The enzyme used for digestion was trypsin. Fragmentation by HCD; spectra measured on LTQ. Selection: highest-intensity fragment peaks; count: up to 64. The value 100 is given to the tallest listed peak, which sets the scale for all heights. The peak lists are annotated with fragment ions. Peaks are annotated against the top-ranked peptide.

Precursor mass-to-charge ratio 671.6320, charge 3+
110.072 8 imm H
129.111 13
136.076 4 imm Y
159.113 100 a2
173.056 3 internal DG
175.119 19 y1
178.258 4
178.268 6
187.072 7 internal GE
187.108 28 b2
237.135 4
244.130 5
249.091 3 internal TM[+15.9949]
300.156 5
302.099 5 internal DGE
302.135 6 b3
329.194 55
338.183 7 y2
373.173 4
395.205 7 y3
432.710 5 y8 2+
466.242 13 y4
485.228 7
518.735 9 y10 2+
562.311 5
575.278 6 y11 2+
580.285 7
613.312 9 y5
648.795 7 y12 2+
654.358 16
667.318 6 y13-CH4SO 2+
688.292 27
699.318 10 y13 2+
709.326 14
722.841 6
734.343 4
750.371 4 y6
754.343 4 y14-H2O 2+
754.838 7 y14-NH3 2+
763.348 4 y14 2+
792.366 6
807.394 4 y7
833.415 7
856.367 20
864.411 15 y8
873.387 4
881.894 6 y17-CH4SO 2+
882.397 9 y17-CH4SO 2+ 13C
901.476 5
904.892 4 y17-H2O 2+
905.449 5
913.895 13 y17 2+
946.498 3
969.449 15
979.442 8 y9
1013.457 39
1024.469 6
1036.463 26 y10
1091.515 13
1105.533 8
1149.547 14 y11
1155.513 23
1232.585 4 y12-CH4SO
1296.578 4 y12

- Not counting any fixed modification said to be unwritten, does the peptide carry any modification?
  Modified: yes (oxidation on M8).

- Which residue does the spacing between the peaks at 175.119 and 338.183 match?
  The interval measures 163.064 and matches tyrosine (Y), residue mass 163.063.

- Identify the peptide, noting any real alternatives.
  SVDGEQTM[+15.9949]LGDGGHFAGYR
Match confidence: firm

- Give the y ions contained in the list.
  y1, y2, y3, y4, y5, y6, y7, y8, y9, y10, y11, y12, y13, y14 and y17.